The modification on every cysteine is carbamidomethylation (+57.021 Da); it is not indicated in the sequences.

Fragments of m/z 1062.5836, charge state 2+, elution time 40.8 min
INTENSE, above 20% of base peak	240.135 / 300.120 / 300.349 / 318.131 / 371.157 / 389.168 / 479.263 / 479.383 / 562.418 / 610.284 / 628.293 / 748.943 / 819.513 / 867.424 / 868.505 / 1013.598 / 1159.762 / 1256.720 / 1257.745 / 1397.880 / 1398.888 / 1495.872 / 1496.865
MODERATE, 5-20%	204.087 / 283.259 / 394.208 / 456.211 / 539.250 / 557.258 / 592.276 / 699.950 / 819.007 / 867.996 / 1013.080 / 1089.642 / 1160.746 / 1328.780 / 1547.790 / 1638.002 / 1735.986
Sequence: SETAPAAPAAPAPAEK[+4.0251]T[+79.9663]PVK[+4.0251]K[+4.0251] (confidence 99%)
Chemical formula: C90H139[2H]12N24O32P
Calculated monoisotopic mass: 2123.1417 Da
Precursor mass error: +5.1 ppm
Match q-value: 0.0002
Protein match: Histone H1.4 (H1-4, P10412)
Peaks accounted for: 240.135 [APA internal]; 283.259 [y2]; 300.120 [b3-H2O]; 318.131 [b3]; 371.157 [b4-H2O]; 389.168 [b4]; 479.263 [PAAPAA internal]; 479.383 [y4]; 539.250 [b6-H2O]; 557.258 [b6]; 562.418 [y5-H3PO4]; 610.284 [b7-H2O]; 628.293 [b7]; 699.950 [y14-H3PO4++]; 748.943 [y14++]; 819.513 [y17-H3PO4++]; 867.424 [b10]; 868.505 [y17++]; 1013.598 [parent-H3PO4++]; 1089.642 [y9]; 1159.762 [y11-H3PO4]; 1257.745 [y11]; 1328.780 [y12]; 1398.888 [y14-H3PO4]; 1496.865 [y14]; 1547.790 [b17-H3PO4]; 1638.002 [y17-H3PO4]; 1735.986 [y17]

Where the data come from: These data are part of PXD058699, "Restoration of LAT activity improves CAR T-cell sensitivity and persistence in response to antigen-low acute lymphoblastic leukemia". Material from Homo sapiens was analysed. The study asks why CD22BBz CAR T-cells respond poorly to antigen-low leukemia, using SILAC phosphoproteomics. CD22BBz CAR Jurkat cells were co-incubated for 15 minutes with NALM6 cells expressing wild-type or low CD22. Heavy and light CAR-Jurkat cells were mixed per replicate, with label-flip in two of four replicates. Digestion of the proteins employed trypsin. Recorded with HCD fragmentation (instrument: Q Exactive HF-X).